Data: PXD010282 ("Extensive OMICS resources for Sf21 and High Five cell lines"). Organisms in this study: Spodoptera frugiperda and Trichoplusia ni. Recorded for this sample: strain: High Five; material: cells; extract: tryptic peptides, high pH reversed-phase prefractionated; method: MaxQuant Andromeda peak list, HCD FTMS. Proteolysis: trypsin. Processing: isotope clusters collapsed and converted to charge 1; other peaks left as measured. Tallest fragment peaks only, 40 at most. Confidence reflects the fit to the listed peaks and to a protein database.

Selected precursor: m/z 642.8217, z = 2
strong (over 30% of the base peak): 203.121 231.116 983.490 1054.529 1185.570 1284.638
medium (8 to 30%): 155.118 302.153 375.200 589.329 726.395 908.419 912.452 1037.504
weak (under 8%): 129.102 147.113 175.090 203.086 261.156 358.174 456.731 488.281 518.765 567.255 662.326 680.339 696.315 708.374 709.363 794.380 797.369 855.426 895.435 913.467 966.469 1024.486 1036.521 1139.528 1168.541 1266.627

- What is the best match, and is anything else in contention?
  1) VMAAGEHTINNK [99%]

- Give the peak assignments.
  y1-18 at 129.102 | y1 at 147.113 | MA-28 internal at 175.090 | MA internal at 203.086 | a2 at 203.121 | b2 at 231.116 | y2 at 261.156 | b3 at 302.153 | y3-17 at 358.174 | y3 at 375.200 | y8^2 at 456.731 | y4 at 488.281 | y10-18^2 at 518.765 | y5 at 589.329 | b7 at 696.315 | y6-18 at 708.374 | y6-17 at 709.363 | y6 at 726.395 | b8 at 797.369 | y7 at 855.426 | y8-17 at 895.435 | y8 at 912.452 | y9-17 at 966.469 | y9 at 983.490 | b10 at 1024.486 | y10-18 at 1036.521 | y10-17 at 1037.504 | y10 at 1054.529 | y11-17 at 1168.541 | y11 at 1185.570 | precursor at 1284.638

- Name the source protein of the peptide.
  RNA-binding protein squid isoform X1 (LOC118269745, A0A9R0EKE2, Spodoptera frugiperda), residues 99 to 110 (shared; other genes: 2).

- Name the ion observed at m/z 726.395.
  m/z 726.395 corresponds to y6, i.e. the last 6 residues (HTINNK), charge 1+.

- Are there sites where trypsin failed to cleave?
  No missed cleavages.

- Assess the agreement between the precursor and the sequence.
  m/z calculated: 642.8219. Resulting error: -0.3 ppm.